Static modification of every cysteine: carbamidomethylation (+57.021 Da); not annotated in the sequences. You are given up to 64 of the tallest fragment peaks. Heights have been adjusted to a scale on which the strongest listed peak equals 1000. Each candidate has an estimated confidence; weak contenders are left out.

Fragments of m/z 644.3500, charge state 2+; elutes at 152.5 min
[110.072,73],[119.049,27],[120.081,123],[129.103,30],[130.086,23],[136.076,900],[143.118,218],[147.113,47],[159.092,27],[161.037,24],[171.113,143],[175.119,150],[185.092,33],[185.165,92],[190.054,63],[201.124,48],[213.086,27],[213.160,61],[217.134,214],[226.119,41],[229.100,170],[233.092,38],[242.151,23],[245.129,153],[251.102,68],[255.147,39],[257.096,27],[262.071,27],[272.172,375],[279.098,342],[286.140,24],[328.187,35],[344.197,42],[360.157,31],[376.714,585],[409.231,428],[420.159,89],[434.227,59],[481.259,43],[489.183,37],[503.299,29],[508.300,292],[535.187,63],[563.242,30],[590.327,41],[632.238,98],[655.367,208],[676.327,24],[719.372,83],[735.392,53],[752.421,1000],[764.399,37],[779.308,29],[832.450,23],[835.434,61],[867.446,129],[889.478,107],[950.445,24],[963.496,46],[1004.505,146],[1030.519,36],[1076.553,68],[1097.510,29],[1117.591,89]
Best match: AVLDGIESGWLK, probable, 90%
Modifications: none; Elemental formula: C59H94N14O18; Backbone bonds with an ion: 8 of 11; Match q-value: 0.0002
Peak labels:
mz,ion
129.103,y1-H2O
130.086,y1-NH3
143.118,a2
147.113,y1
159.092,immonium W
171.113,b2
503.299,y4
590.327,y5
719.372,y6
832.450,y7
889.478,y8
1004.505,y9
1117.591,y10

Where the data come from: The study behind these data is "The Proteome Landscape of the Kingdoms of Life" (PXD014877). The sample: organism: Gallus gallus; fraction: high-pH fraction 7. Proteolytic enzyme: trypsin. Spectra were acquired by HCD fragmentation; the instrument was Q Exactive.